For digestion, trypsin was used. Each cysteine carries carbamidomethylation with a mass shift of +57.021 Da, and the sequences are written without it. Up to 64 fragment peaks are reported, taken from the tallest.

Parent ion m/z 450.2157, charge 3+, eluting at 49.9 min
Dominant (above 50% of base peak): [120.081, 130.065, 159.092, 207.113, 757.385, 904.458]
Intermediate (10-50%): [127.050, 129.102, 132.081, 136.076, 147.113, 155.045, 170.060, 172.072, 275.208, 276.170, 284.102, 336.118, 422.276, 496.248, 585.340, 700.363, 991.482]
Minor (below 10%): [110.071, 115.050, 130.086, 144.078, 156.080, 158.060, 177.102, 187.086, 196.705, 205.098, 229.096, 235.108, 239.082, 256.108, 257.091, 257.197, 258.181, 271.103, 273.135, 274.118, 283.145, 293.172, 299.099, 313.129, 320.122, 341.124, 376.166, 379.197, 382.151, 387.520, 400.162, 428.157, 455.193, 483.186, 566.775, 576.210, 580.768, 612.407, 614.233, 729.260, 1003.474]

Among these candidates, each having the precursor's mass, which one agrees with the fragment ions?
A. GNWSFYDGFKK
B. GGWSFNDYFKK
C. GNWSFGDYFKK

Selected: C, GNWSFGDYFKK. b and y ions that find a matching peak: 9 for A, 7 for B and 12 for C.

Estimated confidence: 99%
Identified fragments:
m/z 120.08: F immonium
m/z 129.10: y1-H2O
m/z 130.09: y1-NH3
m/z 136.08: Y immonium
m/z 144.08: a2
m/z 147.11: y1
m/z 155.05: b2-NH3
m/z 159.09: W immonium
m/z 172.07: b2
m/z 177.10: internal FG-CO
m/z 205.10: internal FG
m/z 207.11: internal SF-CO
m/z 235.11: internal SF
m/z 256.11: internal WS-H2O
m/z 257.20: y2-H2O
m/z 258.18: y2-NH3
m/z 274.12: internal WS
m/z 275.21: y2
m/z 276.17: internal FK
m/z 293.17: y4++
m/z 320.12: internal FGD
m/z 336.12: internal GDY
m/z 341.12: b3-NH3
m/z 379.20: y6++
m/z 422.28: y3
m/z 428.16: b4-NH3
m/z 483.19: internal FGDY
m/z 496.25: y8++
m/z 580.77: y9-NH3++
m/z 585.34: y4
m/z 700.36: y5
m/z 757.39: y6
m/z 904.46: y7
m/z 991.48: y8